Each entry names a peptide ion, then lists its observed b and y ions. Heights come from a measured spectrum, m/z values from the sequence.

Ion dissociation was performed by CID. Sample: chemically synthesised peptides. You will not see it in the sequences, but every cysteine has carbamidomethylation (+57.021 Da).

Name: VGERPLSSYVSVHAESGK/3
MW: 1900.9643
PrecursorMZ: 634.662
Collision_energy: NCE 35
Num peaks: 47
204.134 1 y2
221.624 1 b4^2
246.127 1 y5^2
270.150 1 b5^2
286.140 1 b3
291.166 16 y3
314.656 22 y6^2
326.692 1 b6^2
364.190 7 y7^2
370.208 1 b7^2
407.706 15 y8^2
413.725 5 b8^2
420.209 9 y4
442.241 5 b4
457.241 18 y9^2
491.246 36 y5
495.256 30 b9^2
538.772 7 y10^2
539.294 7 b5
544.790 17 b10^2
582.288 4 y11^2
588.306 9 b11^2
625.804 21 y12^2
628.305 38 y6
652.378 5 b6
706.370 30 b13^2
727.373 27 y7
730.873 3 y14^2
739.410 8 b7
741.889 19 b14^2
808.923 15 y15^2
814.405 100 y8
826.442 22 b8
849.926 11 b16^2
873.444 5 y16^2
878.437 17 b17^2
913.474 23 y9
989.505 53 b9
1076.537 3 y10
1088.573 15 b10
1163.569 1 y11
1175.605 6 b11
1250.601 1 y12
1274.674 14 b12
1363.685 1 y13
1411.733 1 b13
1460.738 1 y14

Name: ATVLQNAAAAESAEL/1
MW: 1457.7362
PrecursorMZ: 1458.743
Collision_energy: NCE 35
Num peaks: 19
513.303 1 b5
548.256 1 y5
627.346 5 b6
690.330 2 y7
698.383 8 b7
761.368 5 y8
769.420 16 b8
832.405 6 y9
840.457 22 b9
911.495 29 b10
946.448 7 y10
1040.537 44 b11
1074.506 8 y11
1127.569 25 b12
1187.590 13 y12
1198.606 40 b13
1286.659 2 y13
1327.649 100 b14
1387.706 1 y14

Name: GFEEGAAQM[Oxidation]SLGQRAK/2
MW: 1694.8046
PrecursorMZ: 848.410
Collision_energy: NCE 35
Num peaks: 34
334.140 7 b3
374.251 25 y3
463.182 6 b4
502.310 20 y4
517.774 3 y9^2
520.204 10 b5
553.293 12 y10^2
559.331 100 y5
588.811 9 y11^2
591.241 19 b6
617.322 76 y12^2
662.278 21 b7
672.415 48 y6
681.843 96 y13^2
739.838 13 b14^2
746.365 40 y14^2
759.447 74 y7
775.357 14 b15^2
790.337 17 b8
819.899 35 y15^2
906.483 56 y8
937.372 15 b9
1024.404 8 b10
1034.541 65 y9
1105.578 79 y10
1137.488 13 b11
1176.615 16 y11
1194.510 4 b12
1233.637 37 y12
1322.568 7 b13
1362.679 11 y13
1478.669 11 b14
1491.722 2 y14
1549.706 8 b15

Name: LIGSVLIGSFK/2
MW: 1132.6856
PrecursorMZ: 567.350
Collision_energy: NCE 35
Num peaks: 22
227.175 17 b2
276.163 1 y5^2
284.197 3 b3
294.181 2 y2
371.229 2 b4
381.213 3 y3
382.239 1 y7^2
438.235 13 y4
454.266 4 y9^2
470.297 7 b5
510.808 7 y10^2
551.319 11 y5
583.381 4 b6
664.403 20 y6
696.465 5 b7
753.487 1 b8
763.471 10 y7
840.519 2 b9
850.503 5 y8
907.525 100 y9
987.587 4 b10
1020.609 2 y10

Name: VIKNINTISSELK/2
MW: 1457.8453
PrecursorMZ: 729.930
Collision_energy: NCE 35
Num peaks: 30
213.160 1 b2
260.197 5 y2
338.697 1 y6^2
341.255 3 b3
389.221 1 y7^2
389.239 1 y3
446.243 1 y8^2
455.298 9 b4
476.271 4 y4
492.298 1 b9^2
535.814 1 b10^2
563.304 16 y5
568.382 10 b5
600.335 2 b11^2
623.854 100 y11^2
676.388 9 y6
680.396 13 y12^2
682.425 4 b6
777.435 9 y7
783.472 2 b7
891.478 32 y8
896.556 6 b8
983.588 2 b9
1004.562 21 y9
1070.620 1 b10
1118.605 56 y10
1199.663 8 b11
1246.700 15 y11
1312.747 5 b12
1359.784 1 y12

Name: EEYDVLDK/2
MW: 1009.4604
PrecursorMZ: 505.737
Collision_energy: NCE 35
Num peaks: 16
147.113 2 y1
259.092 2 b2
262.140 34 y2
295.163 1 y5^2
375.224 100 y3
376.695 35 y6^2
422.156 1 b3
441.216 1 y7^2
474.292 36 y4
537.183 1 b4
589.319 37 y5
636.251 1 b5
749.335 1 b6
752.383 28 y6
864.362 1 b7
881.425 1 y7

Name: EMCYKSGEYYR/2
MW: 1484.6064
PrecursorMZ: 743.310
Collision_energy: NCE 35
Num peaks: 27
261.090 1 b2
338.182 4 y2
344.158 1 y5^2
400.159 1 b6^2
421.121 11 b3
428.670 1 b7^2
451.722 1 y7^2
493.191 3 b8^2
501.246 22 y3
533.254 3 y8^2
584.184 3 b4
613.269 63 y9^2
630.288 4 y4
656.255 1 b10^2
678.789 43 y10^2
687.310 36 y5
712.279 3 b5
774.342 100 y6
799.311 5 b6
856.333 1 b7
902.437 43 y7
985.375 6 b8
1065.500 30 y8
1148.439 1 b9
1225.531 8 y9
1311.502 2 b10
1356.571 1 y10

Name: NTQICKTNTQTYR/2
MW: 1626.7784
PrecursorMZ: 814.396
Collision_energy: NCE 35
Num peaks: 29
338.182 6 y2
344.156 15 b3
423.711 1 b7^2
439.230 14 y3
442.217 1 y7^2
457.241 12 b4
506.265 2 y8^2
567.289 9 y4
586.280 9 y9^2
595.285 1 b10^2
617.271 5 b5
642.822 14 y10^2
668.336 15 y5
706.851 26 y11^2
727.341 2 b12^2
745.366 5 b6
757.375 36 y12^2
782.379 36 y6
846.414 10 b7
883.427 80 y7
960.457 4 b8
1011.522 39 y8
1061.504 3 b9
1171.552 100 y9
1189.563 3 b10
1284.636 38 y10
1290.611 2 b11
1412.695 4 y11
1453.674 2 b12

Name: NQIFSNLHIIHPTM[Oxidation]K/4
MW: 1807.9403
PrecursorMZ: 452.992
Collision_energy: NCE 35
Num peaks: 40
147.113 1 y1
198.102 4 y3^2
210.441 2 y5^3
243.109 91 b2
246.628 36 y4^2
248.135 2 y6^3
294.148 14 y2
315.157 2 y5^2
331.516 5 y8^3
356.193 35 b3
369.211 9 y9^3
371.699 4 y6^2
395.196 3 y3
407.225 17 y10^3
472.258 1 b12^3
477.743 2 b8^2
492.249 12 y4
496.771 20 y8^2
503.261 3 b4
534.285 8 b9^2
553.313 7 y9^2
554.952 4 b14^3
565.640 13 y14^3
590.293 1 b5
590.827 1 b10^2
610.334 7 y10^2
629.308 3 y5
653.850 100 y11^2
659.357 26 b11^2
704.336 2 b6
727.385 30 y12^2
742.392 1 y6
758.407 1 b13^2
783.927 1 y13^2
817.420 1 b7
855.476 1 y7
954.479 1 b8
992.535 1 y8
1067.563 1 b9
1180.647 1 b10

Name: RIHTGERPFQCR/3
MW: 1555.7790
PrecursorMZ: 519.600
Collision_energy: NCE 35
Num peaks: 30
168.078 1 y2^2
175.119 11 y1
204.129 2 b3^2
232.108 1 y3^2
270.192 3 b2
283.164 2 b5^2
335.150 5 y2
347.685 5 b6^2
354.168 9 y5^2
407.251 9 b3
425.736 46 b7^2
432.219 15 y6^2
463.208 16 y3
474.262 8 b8^2
508.299 100 b4
525.251 2 y8^2
547.796 9 b9^2
565.320 3 b5
575.775 10 y9^2
610.277 10 y4
611.826 14 b10^2
644.304 20 y10^2
694.363 16 b6
700.846 41 y11^2
707.329 53 y5
850.464 1 b7
863.430 8 y6
947.517 1 b8
1049.495 1 y8
1150.542 1 y9

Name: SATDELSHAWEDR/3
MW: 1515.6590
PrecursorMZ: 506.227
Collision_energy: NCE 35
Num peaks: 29
159.076 5 b2
175.119 1 y1
210.098 1 y3^2
260.124 1 b3
290.146 3 y2
303.138 1 y4^2
338.656 1 y5^2
375.151 1 b4
407.186 4 y6^2
419.188 9 y3
421.188 1 b8^2
450.702 3 y7^2
507.244 1 y8^2
549.746 1 b10^2
571.765 8 y9^2
605.268 5 y4
614.267 1 b11^2
617.278 1 b6
629.278 11 y10^2
671.781 1 b12^2
676.305 2 y5
679.802 100 y11^2
704.310 1 b7
715.321 1 y12^2
813.364 1 y6
841.369 1 b8
900.396 1 y7
912.406 1 b9
1098.485 1 b10